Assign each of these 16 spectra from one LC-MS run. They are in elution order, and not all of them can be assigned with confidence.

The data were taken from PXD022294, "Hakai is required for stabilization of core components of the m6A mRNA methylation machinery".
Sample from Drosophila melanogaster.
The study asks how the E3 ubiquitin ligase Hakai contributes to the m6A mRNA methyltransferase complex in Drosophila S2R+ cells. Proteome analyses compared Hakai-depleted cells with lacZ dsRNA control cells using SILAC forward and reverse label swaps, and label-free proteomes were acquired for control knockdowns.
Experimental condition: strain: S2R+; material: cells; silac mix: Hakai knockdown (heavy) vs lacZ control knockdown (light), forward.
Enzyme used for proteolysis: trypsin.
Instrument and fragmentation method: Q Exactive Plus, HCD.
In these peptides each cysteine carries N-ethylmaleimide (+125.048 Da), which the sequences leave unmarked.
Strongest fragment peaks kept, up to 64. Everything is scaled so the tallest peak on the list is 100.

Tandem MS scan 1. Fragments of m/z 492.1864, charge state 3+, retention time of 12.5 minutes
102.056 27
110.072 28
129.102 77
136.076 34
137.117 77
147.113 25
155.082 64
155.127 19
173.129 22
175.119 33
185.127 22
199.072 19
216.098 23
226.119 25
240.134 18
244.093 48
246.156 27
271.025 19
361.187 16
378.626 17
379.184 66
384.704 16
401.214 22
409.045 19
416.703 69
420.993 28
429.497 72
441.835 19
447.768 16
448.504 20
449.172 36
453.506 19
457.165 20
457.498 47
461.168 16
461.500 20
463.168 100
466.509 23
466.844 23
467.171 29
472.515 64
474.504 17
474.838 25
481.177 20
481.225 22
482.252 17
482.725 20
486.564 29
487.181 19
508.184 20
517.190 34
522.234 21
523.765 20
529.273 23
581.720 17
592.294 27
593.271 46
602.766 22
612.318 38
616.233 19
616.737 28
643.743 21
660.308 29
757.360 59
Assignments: nothing assigned
Interpretation: unknown
Neutral mass: 1473.537 Da

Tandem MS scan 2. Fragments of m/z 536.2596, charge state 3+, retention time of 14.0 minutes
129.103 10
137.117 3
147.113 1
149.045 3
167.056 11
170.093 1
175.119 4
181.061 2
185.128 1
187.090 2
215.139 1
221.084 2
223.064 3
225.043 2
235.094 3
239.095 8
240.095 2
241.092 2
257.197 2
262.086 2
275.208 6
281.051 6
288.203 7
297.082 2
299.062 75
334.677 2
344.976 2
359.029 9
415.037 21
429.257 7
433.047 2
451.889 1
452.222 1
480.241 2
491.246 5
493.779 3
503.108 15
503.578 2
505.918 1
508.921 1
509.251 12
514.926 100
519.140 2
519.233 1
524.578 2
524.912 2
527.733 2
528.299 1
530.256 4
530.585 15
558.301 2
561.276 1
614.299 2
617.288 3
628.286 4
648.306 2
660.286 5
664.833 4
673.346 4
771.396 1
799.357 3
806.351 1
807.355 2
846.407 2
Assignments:
514.926,precursor-CH4SO+++
530.585,precursor-NH3+++
429.257,y6++
288.203,y2
660.286,b10++
664.833,y10-NH3++
530.256,precursor-H2O+++
673.346,y10++
175.119,y1
493.779,y7++
262.086,b2
558.301,y8++
Interpretation: NM[Oxidation]TEEERRQELR
How sure: favoured, 80%
Neutral mass: 1605.757 Da

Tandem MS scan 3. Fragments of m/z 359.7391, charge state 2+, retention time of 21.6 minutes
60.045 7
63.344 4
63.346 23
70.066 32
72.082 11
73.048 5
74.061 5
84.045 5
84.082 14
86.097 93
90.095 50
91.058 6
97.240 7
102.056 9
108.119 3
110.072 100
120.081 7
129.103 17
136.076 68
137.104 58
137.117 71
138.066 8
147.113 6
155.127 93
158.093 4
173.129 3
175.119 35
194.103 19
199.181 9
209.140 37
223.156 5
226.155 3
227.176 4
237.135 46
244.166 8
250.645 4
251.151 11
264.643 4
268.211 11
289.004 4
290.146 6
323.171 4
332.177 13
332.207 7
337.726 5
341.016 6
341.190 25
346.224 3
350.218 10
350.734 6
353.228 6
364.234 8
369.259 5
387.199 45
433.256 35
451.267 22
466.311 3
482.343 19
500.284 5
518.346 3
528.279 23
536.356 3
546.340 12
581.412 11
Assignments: nothing assigned
Interpretation: no confident match
Neutral mass: 717.464 Da

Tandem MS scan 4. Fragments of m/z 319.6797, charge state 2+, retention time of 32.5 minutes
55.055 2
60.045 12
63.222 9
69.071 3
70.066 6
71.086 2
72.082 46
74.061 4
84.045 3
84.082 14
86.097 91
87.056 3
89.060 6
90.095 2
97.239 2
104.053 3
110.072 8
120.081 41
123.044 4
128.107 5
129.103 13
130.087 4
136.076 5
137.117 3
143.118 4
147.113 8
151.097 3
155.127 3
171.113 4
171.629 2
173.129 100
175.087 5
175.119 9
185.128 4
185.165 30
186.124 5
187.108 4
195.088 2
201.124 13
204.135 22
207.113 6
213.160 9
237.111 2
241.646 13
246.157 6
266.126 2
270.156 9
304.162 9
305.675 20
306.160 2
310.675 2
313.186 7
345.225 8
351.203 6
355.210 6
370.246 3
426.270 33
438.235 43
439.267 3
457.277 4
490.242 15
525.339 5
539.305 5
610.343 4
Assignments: nothing assigned
Interpretation: not identified
Neutral mass: 637.345 Da

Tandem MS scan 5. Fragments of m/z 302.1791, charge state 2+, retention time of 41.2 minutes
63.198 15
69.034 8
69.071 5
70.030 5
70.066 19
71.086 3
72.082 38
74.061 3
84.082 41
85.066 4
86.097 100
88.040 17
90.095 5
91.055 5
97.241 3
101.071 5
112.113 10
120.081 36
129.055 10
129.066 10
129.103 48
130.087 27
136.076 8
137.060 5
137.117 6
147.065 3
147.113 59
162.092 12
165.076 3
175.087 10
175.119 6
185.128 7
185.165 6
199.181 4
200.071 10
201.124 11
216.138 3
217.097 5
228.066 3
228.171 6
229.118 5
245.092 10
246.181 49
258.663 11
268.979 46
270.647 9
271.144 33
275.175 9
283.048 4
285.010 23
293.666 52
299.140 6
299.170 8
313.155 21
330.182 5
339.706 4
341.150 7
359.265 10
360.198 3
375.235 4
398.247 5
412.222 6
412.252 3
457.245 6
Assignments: nothing assigned
Interpretation: unassigned
Neutral mass: 602.344 Da

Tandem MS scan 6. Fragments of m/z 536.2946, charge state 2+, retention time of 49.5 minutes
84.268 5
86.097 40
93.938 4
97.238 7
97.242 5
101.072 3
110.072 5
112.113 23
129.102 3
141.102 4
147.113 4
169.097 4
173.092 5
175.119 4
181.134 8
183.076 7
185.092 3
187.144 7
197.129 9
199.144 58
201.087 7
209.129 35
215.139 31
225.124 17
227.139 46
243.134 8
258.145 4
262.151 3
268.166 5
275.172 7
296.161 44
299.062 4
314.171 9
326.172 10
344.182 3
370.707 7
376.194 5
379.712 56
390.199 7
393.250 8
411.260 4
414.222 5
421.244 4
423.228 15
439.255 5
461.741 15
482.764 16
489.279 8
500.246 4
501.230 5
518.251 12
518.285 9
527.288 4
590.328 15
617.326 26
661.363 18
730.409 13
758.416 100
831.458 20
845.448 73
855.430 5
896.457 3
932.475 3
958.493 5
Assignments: nothing assigned
Interpretation: unidentified
Neutral mass: 1070.575 Da

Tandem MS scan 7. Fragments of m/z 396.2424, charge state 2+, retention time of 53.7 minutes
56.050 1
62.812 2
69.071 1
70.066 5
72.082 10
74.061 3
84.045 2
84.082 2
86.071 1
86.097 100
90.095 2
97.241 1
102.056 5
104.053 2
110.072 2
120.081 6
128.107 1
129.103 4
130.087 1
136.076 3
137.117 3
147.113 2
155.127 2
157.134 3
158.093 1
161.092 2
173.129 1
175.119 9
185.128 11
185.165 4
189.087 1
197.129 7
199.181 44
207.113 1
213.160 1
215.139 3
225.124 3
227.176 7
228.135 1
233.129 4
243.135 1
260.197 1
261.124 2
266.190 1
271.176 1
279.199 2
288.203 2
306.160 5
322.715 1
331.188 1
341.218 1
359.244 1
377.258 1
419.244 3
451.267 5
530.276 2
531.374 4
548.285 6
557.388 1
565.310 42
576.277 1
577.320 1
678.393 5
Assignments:
86.097,immonium L/I
199.181,a2
565.310,y5
227.176,b2
548.285,y5-NH3
678.393,y6
70.066,immonium P
451.267,b4
129.103,y1-H2O
147.113,y1
110.072,immonium H
84.082,immonium K-NH3
130.087,y1-NH3
341.218,y3
331.188,y6-NH3++
Interpretation: LIHSPPK
How sure: outside chance, 25%
Neutral mass: 790.470 Da

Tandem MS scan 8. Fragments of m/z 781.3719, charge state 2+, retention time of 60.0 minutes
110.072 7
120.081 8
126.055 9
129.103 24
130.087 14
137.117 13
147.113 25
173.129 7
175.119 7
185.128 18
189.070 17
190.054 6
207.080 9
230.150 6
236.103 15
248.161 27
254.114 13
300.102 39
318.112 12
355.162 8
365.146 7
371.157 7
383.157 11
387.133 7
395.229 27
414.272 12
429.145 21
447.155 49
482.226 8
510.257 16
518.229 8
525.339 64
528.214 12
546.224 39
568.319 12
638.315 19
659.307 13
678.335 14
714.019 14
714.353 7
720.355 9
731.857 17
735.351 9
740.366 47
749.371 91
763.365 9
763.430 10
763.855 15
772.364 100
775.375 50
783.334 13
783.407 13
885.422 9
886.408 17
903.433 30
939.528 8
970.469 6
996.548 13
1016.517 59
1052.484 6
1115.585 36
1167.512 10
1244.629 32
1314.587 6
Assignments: nothing assigned
Interpretation: unknown
Neutral mass: 1560.729 Da

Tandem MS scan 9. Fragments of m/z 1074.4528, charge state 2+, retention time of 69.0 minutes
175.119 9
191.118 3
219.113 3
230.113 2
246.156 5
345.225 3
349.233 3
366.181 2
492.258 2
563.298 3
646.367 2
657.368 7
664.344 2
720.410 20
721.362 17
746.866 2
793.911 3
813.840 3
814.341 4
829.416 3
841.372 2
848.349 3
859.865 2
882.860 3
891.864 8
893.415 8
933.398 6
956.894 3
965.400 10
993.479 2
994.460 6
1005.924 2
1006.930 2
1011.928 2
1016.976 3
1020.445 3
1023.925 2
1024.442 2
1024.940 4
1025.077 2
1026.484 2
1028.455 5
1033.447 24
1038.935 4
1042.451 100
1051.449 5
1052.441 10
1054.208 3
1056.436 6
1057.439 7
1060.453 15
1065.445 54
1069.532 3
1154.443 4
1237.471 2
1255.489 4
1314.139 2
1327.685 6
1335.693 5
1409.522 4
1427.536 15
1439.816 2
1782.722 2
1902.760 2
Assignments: nothing assigned
Interpretation: not identified
Neutral mass: 2146.891 Da

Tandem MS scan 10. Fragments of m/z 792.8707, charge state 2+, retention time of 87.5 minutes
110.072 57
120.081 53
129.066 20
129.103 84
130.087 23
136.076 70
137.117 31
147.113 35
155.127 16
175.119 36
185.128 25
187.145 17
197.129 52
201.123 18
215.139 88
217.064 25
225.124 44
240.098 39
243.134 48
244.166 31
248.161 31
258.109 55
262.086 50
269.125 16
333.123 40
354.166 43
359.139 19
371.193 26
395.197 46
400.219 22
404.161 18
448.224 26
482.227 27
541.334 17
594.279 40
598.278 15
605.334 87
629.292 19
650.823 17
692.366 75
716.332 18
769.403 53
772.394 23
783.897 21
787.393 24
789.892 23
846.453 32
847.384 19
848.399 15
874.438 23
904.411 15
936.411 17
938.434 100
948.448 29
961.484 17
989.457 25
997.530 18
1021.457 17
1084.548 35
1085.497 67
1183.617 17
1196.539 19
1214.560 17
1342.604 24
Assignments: nothing assigned
Interpretation: no peptide assigned
Neutral mass: 1583.727 Da

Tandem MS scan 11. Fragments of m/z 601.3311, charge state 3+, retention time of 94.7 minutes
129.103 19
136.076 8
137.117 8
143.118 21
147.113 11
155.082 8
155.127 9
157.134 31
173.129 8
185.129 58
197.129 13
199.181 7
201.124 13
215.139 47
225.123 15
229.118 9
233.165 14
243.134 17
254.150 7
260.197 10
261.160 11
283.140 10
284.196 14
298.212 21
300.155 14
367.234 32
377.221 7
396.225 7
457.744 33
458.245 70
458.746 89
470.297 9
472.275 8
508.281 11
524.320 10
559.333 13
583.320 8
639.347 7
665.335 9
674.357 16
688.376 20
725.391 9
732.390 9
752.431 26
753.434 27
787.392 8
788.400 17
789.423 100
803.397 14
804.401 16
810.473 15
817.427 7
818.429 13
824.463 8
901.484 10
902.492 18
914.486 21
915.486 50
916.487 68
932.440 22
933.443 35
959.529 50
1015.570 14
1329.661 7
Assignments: nothing assigned
Interpretation: no reliable match
Neutral mass: 1800.971 Da

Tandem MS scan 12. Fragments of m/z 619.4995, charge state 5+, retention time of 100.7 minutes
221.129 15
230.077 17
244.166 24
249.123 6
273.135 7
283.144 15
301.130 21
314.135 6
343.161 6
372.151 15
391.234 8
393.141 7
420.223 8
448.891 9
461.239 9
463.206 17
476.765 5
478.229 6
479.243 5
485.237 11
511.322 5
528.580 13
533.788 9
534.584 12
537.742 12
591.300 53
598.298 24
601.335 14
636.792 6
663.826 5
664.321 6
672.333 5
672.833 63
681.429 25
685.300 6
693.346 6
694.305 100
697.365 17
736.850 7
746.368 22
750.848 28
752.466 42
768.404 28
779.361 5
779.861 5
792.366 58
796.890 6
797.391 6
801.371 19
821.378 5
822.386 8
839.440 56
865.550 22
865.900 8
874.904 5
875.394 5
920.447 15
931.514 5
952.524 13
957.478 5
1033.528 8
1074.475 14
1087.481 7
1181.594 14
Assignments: nothing assigned
Interpretation: none found
Neutral mass: 3092.461 Da

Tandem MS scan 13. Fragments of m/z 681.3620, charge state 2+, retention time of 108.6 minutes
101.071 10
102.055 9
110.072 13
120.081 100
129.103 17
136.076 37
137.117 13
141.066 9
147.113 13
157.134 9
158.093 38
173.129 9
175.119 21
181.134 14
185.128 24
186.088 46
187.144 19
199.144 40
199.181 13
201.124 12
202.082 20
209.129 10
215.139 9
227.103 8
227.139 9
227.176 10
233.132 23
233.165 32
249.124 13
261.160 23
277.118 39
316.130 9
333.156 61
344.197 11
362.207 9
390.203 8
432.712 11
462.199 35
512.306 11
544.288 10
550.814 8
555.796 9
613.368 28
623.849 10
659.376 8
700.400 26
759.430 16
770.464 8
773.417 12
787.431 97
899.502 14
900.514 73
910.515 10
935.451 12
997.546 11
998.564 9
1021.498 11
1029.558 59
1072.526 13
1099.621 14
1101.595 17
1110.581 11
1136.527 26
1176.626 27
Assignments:
120.081,immonium F
787.431,y7
900.514,y8
333.156,b3
1029.558,y9
186.088,b2
277.118,internal FE
158.093,a2
462.199,b4
613.368,y5
1176.626,y10
700.400,y6
175.119,y1
249.124,internal FE-CO
199.181,internal LI-CO
201.124,internal IS
227.176,internal LI
102.055,immonium E
173.129,internal IS-CO
316.130,b3-NH3
390.203,internal FEI
Interpretation: NAFEISSPLIDR
How sure: probable, 95%
Mods: none | Chemical formula: C60H96N16O20 | Calculated monoisotopic mass: 1360.6987 Da | Bonds covered: 7 of 11 | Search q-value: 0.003 | Neutral mass: 1360.709 Da
Further peaks fit a co-eluting peptide: IFTVEILHM[Oxidation]IK/2 at m/z 680.39, with y1 147.113, b2 261.160, b3 362.207, y4 544.288, y6 770.464, y7 899.502, y8 998.564, y9 1099.621

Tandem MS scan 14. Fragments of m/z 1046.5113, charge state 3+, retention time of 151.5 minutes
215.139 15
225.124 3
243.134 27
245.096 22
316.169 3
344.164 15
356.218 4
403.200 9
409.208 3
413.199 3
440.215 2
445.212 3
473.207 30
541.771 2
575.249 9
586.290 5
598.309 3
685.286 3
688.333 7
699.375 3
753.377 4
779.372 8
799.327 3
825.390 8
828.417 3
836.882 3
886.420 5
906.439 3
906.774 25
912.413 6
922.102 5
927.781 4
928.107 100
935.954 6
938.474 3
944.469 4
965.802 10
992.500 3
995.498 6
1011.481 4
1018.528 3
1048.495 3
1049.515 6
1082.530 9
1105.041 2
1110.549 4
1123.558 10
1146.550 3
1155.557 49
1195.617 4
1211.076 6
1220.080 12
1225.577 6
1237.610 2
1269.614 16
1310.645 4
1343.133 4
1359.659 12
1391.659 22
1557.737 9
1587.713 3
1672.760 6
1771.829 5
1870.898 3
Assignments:
928.107,y25+++
1155.557,y21++
473.207,internal PM[Oxidation]VE
243.134,b2
1391.659,y25++
1269.614,y23++
344.164,internal PM[Oxidation]V
215.139,a2
1359.659,y25-CH4SO++
1220.080,y22++
965.802,y26+++
1123.558,y21-CH4SO++
935.954,y17++
1049.515,y19++
1211.076,y22-H2O++
356.218,b3
1343.133,y24++
828.417,b7
685.286,internal PM[Oxidation]VEPD
1146.550,y21-H2O++
992.500,y18++
225.124,b2-H2O
1870.898,y17
699.375,b6
440.215,internal PDNI
1237.610,y23-CH4SO++
Interpretation: ELLPM[Oxidation]VEPDNIIVDGWDISGLHLGDAM[Oxidation]R
How sure: probable, 85%
Mods: oxidation on M5 and oxidation on M27 | Chemical formula: C137H217N35O45S2 | Calculated monoisotopic mass: 3136.5209 Da | Bonds covered: 9 of 27 | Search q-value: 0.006 | Neutral mass: 3136.512 Da

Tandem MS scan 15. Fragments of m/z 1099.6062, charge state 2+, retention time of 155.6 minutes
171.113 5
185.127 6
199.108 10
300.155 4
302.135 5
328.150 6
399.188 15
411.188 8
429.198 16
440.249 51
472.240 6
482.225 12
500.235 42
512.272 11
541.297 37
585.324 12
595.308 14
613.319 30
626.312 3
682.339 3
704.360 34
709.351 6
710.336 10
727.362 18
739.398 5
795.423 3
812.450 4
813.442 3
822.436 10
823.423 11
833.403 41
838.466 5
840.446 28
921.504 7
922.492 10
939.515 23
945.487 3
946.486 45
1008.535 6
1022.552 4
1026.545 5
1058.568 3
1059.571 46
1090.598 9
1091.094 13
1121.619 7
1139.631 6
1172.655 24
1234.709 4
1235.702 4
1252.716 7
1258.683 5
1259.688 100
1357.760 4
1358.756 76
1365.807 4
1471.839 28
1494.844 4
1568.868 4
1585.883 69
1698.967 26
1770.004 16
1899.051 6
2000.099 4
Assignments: nothing assigned
Interpretation: none found
Neutral mass: 2197.198 Da

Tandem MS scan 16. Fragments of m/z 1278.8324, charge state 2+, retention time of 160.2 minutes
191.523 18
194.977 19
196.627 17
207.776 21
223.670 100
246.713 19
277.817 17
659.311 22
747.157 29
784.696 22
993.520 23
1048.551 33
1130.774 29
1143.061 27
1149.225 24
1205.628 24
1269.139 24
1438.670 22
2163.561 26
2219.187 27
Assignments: nothing assigned
Interpretation: none found
Neutral mass: 2555.650 Da